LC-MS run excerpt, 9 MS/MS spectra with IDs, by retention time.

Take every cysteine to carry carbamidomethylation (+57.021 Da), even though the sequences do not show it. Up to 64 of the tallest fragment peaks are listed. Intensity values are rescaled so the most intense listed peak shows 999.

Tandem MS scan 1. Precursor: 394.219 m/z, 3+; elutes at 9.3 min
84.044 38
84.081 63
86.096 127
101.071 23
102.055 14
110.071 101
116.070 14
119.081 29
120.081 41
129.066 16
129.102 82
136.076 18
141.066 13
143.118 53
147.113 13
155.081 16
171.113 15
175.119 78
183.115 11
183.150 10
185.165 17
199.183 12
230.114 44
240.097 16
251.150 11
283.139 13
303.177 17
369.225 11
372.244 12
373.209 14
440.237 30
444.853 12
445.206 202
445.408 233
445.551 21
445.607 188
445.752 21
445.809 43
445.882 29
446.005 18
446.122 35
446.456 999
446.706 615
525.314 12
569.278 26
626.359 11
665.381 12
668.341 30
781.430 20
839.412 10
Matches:
* VATQIVEHQR, probable
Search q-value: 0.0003
Assigned peaks: 86.096: L/I immonium, 110.071: H immonium, 175.119: y1, 143.118: a2, 84.044: E-H2O immonium, 668.341: y5, 440.237: y3, 569.278: y4, 101.071: Q immonium, 781.430: y6, 303.177: y2, 171.113: b2, 102.055: E immonium

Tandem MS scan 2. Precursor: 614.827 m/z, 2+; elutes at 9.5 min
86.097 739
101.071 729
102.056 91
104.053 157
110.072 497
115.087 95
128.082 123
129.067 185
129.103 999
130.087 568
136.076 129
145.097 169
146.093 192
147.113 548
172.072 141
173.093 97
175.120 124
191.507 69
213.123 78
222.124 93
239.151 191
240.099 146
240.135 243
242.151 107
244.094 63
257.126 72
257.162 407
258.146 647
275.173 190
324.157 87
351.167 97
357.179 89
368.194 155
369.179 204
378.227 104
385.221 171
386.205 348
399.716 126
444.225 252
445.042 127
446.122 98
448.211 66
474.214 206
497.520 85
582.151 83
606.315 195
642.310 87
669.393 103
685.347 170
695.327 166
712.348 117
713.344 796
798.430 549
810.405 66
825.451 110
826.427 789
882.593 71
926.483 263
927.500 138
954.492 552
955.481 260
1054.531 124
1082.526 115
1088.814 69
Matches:
* EGMRPAAIQQK, confident
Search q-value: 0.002
Assigned peaks: 129.103: y1-H2O, 713.344: b7, 826.427: b8, 86.097: L/I immonium, 101.071: Q immonium, 258.146: y2-NH3, 130.087: y1-NH3, 954.492: b9, 798.430: a8, 147.113: y1, 257.162: y2-H2O, 386.205: y3-NH3, 240.135: int. PAA, 474.214: b4, 606.315: parent-NH3²⁺, 275.173: y2, 385.221: y3-H2O, 685.347: a7, 695.327: b7-H2O, 104.053: M immonium, 242.151: int. IQ, 378.227: y7²⁺, 102.056: a1, 357.179: b7²⁺, 642.310: b6, 257.126: int. QQ

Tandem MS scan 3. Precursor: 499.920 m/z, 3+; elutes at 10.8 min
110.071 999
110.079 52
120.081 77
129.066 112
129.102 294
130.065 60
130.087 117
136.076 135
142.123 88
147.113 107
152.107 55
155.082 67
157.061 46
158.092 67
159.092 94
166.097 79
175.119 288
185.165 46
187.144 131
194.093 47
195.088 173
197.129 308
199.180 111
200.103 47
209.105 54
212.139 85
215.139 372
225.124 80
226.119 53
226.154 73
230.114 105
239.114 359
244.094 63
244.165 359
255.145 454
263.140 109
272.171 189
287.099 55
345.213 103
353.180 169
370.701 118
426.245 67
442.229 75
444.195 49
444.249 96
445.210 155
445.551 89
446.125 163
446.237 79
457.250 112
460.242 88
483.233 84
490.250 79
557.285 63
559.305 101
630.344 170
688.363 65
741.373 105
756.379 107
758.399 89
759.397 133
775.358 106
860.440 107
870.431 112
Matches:
* LTGNDQIAQMHAAK, probable
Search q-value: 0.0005
Assigned peaks: 110.071: H immonium, 215.139: b2, 244.165: a3, 197.129: b2-H2O, 129.102: y1-H2O, 187.144: a2, 130.087: y1-NH3, 756.379: y7, 147.113: y1, 426.245: y4, 557.285: y5, 287.099: int. GND

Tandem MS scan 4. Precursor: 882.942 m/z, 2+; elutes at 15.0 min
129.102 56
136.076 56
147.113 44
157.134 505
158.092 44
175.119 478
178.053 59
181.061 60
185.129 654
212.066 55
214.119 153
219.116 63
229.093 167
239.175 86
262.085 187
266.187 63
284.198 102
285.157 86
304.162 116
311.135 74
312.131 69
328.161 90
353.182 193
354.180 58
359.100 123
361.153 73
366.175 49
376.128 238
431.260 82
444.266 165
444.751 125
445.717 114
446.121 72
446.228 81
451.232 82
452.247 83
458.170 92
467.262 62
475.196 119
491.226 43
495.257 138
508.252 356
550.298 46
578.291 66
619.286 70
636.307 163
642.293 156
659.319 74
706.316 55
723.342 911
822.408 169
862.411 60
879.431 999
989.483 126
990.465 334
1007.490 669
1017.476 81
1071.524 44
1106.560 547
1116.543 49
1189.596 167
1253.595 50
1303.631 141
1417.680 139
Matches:
* ALVNNM[Oxidation]VQGVSQGFER, confident
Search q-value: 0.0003
Assigned peaks: 879.431: y8, 723.342: y6, 1007.490: y9, 185.129: b2, 1106.560: y10, 157.134: a2, 175.119: y1, 508.252: y4, 990.465: y9-NH3, 376.128: int. NNM[Oxidation], 262.085: int. NM[Oxidation], 822.408: y7, 1189.596: y11-CH4SO, 229.093: int. NN, 636.307: y5, 642.293: b6-NH3, 214.119: int. VN, 1303.631: y12-CH4SO, 1417.680: y13-CH4SO, 495.257: b5-NH3, 989.483: y9-H2O, 475.196: int. VNNM[Oxidation], 304.162: y2, 284.198: b3, 328.161: int. VNN, 285.157: int. VQG, 451.232: y3, 659.319: b6, 361.153: int. NM[Oxidation]V, 619.286: y5-NH3, 266.187: b3-H2O, 862.411: y8-NH3, 706.316: y6-NH3, 1253.595: y11, 158.092: y1-NH3, 491.226: y4-NH3

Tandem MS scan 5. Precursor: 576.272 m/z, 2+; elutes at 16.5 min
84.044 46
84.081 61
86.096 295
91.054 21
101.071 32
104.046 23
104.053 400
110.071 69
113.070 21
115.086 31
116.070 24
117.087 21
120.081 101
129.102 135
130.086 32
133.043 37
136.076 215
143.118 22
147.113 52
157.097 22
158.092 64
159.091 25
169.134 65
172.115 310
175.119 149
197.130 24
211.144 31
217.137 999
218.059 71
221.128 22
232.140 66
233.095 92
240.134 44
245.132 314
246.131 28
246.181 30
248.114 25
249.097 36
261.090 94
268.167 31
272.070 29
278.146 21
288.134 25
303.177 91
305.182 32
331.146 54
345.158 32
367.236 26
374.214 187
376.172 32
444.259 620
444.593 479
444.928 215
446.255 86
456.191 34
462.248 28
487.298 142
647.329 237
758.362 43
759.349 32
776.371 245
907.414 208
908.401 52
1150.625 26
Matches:
* MLMECLAAGR, confident
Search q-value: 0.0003
Assigned peaks: 217.137: a2, 104.053: M immonium, 245.132: b2, 86.096: L/I immonium, 776.371: y7, 647.329: y6, 907.414: y8, 374.214: y4, 175.119: y1, 487.298: y5, 261.090: int. ME, 233.095: int. ME-CO, 303.177: y3, 232.140: y2, 158.092: y1-NH3, 84.044: E-H2O immonium, 758.362: y7-H2O, 133.043: C(cam) immonium, 759.349: y7-NH3, 376.172: b3, 345.158: int. CLA

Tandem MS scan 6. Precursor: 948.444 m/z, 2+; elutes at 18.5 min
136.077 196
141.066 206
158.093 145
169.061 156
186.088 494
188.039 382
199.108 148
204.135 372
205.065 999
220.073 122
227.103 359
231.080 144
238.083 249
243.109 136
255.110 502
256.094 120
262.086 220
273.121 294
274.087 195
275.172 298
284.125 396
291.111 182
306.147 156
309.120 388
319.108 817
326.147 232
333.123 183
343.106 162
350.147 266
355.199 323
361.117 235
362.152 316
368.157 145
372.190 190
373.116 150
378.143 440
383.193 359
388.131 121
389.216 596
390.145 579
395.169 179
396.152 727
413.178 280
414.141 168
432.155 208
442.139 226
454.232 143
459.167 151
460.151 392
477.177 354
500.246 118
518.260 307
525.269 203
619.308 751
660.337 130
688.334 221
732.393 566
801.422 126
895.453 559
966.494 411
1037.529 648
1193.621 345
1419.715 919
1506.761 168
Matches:
* GM[Oxidation]NASPEGVAAYLTENAGK, confident
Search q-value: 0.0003
Assigned peaks: 205.065: b2, 1419.715: y14, 319.108: b3, 619.308: y6, 1037.529: y10, 389.216: y4, 390.145: b4, 732.393: y7, 895.453: y8, 255.110: b3-CH4SO, 186.088: int. NA, 966.494: y9, 284.125: int. PEG, 460.151: b5-NH3, 204.135: y2, 383.193: int. PEGV, 227.103: int. PE, 477.177: b5, 1193.621: y12, 362.152: a4, 518.260: y5, 275.172: y3, 273.121: int. NAS, 413.178: b5-CH4SO, 326.147: b4-CH4SO, 262.086: int. M[Oxidation]N, 141.066: b2-CH4SO, 525.269: int. PEGVAA, 136.077: Y immonium, 372.190: y4-NH3, 333.123: int. M[Oxidation]NA, 291.111: a3, 1506.761: y15, 306.147: int. AAY, 459.167: b5-H2O, 373.116: b4-NH3, 199.108: int. PE-CO, 158.093: int. NA-CO, 454.232: int. PEGVA, 243.109: int. NAG, 500.246: y5-H2O

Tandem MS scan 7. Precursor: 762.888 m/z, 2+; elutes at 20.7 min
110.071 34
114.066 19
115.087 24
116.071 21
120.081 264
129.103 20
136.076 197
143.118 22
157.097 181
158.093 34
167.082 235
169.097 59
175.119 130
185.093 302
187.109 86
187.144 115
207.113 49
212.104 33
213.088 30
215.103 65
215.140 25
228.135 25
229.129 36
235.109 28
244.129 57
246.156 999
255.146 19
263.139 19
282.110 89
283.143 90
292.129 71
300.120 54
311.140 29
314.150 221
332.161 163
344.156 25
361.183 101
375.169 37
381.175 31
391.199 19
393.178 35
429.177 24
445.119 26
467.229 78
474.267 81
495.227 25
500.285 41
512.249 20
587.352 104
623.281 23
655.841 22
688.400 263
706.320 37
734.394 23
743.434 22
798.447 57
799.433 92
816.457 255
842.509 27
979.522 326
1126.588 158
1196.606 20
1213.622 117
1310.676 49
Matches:
* VDPSFYQTIIDAR, confident
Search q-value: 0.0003
Assigned peaks: 246.156: y2, 979.522: y8, 185.093: int. PS, 120.081: F immonium, 688.400: y6, 816.457: y7, 167.082: int. PS-H2O, 314.150: int. PSF-H2O, 136.076: Y immonium, 157.097: int. PS-CO, 332.161: int. PSF, 1126.588: y9, 175.119: y1, 1213.622: y10, 187.144: int. TI-CO, 587.352: y5, 361.183: y3, 799.433: y7-NH3, 283.143: int. FY-CO, 282.110: int. DPS-H2O, 187.109: a2, 474.267: y4, 292.129: int. YQ, 215.103: b2, 798.447: y7-H2O, 300.120: int. DPS, 1310.676: y11, 207.113: int. SF-CO, 375.169: int. YQT-H2O, 229.129: y2-NH3, 393.178: int. YQT, 158.093: y1-NH3, 381.175: b4-H2O, 213.088: int. DP, 311.140: int. FY, 235.109: int. SF, 495.227: int. PSFY, 344.156: y3-NH3, 215.140: int. TI, 623.281: int. PSFYQ, 655.841: y11²⁺, 1196.606: y10-NH3

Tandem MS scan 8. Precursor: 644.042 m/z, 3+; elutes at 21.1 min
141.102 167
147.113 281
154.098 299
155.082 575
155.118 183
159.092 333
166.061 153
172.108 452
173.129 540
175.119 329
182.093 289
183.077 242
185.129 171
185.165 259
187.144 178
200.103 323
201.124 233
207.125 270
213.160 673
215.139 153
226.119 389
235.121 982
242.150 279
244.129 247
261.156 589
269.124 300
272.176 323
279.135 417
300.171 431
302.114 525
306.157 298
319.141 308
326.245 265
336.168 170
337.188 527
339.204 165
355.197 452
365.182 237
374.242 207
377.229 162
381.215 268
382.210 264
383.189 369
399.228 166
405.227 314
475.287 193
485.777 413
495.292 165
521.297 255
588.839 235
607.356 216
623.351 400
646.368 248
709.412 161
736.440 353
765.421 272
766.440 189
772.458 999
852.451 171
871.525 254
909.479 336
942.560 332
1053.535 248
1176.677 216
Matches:
* QASILAGLPHAVPSLTLNK, confident
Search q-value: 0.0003
Assigned peaks: 772.458: y7, 261.156: y2, 172.108: a2, 355.197: int. AVPS, 485.777: b10-H2O²⁺, 623.351: b7-H2O, 383.189: b4-NH3, 736.440: b8-H2O, 942.560: y9, 200.103: b2, 405.227: int. GLPH, 269.124: b3-H2O, 306.157: int. PHA, 182.093: b2-H2O, 147.113: y1, 242.150: int. LAG, 382.210: b4-H2O, 521.297: b11-H2O²⁺, 871.525: y8, 244.129: y2-NH3, 183.077: b2-NH3, 588.839: y11²⁺, 1176.677: y11, 374.242: y3, 475.287: y4, 495.292: b5-H2O, 339.204: int. AGLP, 709.412: y14²⁺

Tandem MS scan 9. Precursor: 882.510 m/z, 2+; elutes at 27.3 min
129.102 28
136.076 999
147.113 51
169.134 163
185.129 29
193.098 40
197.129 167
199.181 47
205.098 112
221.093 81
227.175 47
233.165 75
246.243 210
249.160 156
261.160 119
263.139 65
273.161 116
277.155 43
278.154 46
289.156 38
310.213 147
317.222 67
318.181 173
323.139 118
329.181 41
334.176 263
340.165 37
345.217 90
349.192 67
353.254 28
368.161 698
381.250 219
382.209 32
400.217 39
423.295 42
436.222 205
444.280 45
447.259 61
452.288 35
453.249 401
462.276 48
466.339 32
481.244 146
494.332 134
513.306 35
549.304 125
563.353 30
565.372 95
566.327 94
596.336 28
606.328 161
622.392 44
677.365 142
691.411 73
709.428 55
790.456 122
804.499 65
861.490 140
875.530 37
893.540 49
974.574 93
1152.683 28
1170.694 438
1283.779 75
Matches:
* FGYILPVLALAGSLAMK, confident
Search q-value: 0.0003
Assigned peaks: 136.076: Y immonium, 368.161: b3, 1170.694: y12, 453.249: a4, 334.176: int. GYI, 381.250: int. PVLA, 197.129: int. PV, 169.134: int. PV-CO, 606.328: y6, 249.160: int. YI-CO, 310.213: int. LPV, 481.244: b4, 677.365: y7, 861.490: y9, 494.332: int. PVLAL, 549.304: y5, 790.456: b7, 205.098: b2, 565.372: int. PVLALA, 974.574: b9, 221.093: int. GY, 1283.779: y13, 349.192: y3, 447.259: int. GYIL, 147.113: y1, 462.276: y4, 227.175: int. IL, 199.181: int. IL-CO, 278.154: y2, 277.155: int. YI, 423.295: int. ILPV, 329.181: int. LAGS, 193.098: int. GY-CO, 340.165: a3, 185.129: int. LA, 129.102: y1-H2O, 1152.683: y12-H2O

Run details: Protease for the digest: trypsin. Instrument used: Q Exactive. Fragmentation used: HCD.